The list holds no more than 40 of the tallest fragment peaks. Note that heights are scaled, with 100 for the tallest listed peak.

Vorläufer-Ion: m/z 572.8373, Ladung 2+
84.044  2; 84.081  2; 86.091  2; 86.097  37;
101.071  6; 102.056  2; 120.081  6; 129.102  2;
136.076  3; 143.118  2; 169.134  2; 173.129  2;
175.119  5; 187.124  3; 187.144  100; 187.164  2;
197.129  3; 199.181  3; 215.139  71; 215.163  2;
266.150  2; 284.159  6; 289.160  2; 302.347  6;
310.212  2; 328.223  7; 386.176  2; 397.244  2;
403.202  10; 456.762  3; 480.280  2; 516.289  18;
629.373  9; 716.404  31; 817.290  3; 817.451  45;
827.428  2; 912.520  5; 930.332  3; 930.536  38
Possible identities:
1) TLLTSLLNNR 99%
Mass error: -1.0 ppm | Explained intensity: 85% | Order not fixed by the main ion series: T1-L2
Interpreted peaks:
* 86.097 = imm L/I
* 175.119 = y1+
* 187.144 = a2+
* 197.129 = b2-H2O+
* 215.139 = b2+
* 289.160 = y2+
* 310.212 = b3-H2O+
* 328.223 = b3+
* 386.176 = y3-NH3+
* 403.202 = y3+
* 456.762 = y8-H2O++
* 516.289 = y4+
* 629.373 = y5+
* 716.404 = y6+
* 817.451 = y7+
* 912.520 = y8-H2O+
* 930.536 = y8+

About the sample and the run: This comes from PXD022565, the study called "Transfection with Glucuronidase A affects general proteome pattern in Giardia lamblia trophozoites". The analysed material came from Giardia duodenalis assemblage B. Conditions of this sample: strain: WBC6; material: trophozoites; genotype: wild type (untransfected); medium: modified TYI-S-33. Proteins were subjected to digestion with trypsin. Tandem mass spectra were obtained on Q Exactive HF by means of HCD fragmentation.